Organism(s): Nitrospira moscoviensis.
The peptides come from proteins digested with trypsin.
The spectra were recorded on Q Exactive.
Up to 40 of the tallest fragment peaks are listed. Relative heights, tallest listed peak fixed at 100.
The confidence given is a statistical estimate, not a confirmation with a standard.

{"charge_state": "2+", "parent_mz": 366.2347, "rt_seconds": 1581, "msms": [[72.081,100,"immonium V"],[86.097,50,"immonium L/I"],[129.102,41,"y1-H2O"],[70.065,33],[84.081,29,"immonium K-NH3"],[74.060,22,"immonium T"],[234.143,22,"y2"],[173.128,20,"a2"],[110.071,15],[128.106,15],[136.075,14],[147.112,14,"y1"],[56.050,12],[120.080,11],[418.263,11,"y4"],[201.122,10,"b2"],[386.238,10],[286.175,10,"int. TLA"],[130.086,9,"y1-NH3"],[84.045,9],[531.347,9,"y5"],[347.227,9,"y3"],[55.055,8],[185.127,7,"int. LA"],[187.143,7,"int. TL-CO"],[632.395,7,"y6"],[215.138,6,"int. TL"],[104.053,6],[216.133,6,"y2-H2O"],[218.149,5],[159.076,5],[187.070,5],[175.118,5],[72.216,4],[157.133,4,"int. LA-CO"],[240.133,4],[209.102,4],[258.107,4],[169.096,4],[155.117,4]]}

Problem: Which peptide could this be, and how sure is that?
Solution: VTLALSK - 99%

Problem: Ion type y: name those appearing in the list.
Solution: y1, y2, y3, y4, y5 and y6.

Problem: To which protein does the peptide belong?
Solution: CopG family transcriptional regulator (NITMOv2_3938, A0A0K2GH82), residues 37 to 43.

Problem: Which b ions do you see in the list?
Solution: b2.

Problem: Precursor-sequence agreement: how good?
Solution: Calculation gives m/z 366.2367, hence an error of -5.5 ppm.